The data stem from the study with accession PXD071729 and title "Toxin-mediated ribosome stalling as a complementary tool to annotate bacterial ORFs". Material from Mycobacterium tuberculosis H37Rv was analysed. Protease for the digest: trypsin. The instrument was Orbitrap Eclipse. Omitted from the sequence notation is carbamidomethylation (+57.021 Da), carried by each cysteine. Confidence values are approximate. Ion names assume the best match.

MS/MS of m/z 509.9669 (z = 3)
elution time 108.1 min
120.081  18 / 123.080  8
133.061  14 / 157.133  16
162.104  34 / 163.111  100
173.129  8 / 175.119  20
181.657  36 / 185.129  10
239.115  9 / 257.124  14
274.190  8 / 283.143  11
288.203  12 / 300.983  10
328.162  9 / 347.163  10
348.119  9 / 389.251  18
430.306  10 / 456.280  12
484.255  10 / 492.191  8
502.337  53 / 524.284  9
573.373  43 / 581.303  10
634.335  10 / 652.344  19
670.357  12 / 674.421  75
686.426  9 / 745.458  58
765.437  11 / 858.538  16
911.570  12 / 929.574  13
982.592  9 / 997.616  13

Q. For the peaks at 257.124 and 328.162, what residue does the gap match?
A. Gap of 71.038 observed, consistent with residue mass 71.037 for alanine (A).

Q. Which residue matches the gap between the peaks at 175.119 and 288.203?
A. Gap 113.084: leucine or isoleucine (L/I), residue mass 113.084.

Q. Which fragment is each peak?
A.
y1 +R	175.119
y2 +L	288.203
y3 +T	389.251
y4 +L	502.337
y5 +A	573.373
y6 +T	674.421
y7 +A	745.458
y8 +L	858.538
y9 +A	929.574
b3 +GAQ	257.124
b4 +A	328.162
b8	670.357
y9-H2O	911.570
b3-H2O	239.115
b7-H2O	581.303
b8-H2O	652.344
internal AL-CO	157.133
internal AL	185.129

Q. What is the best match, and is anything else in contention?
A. GAQATVAALATALTLR
Confidence: confident, 99%
Alternative assignments: none found

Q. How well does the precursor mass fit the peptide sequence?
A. Using the theoretical m/z of 509.9666, one obtains an error of +0.5 ppm.

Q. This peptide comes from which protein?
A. 6,7-dimethyl-8-ribityllumazine synthase (ribH, P9WHE9), residues 139 to 154.

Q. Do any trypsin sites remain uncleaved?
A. None present.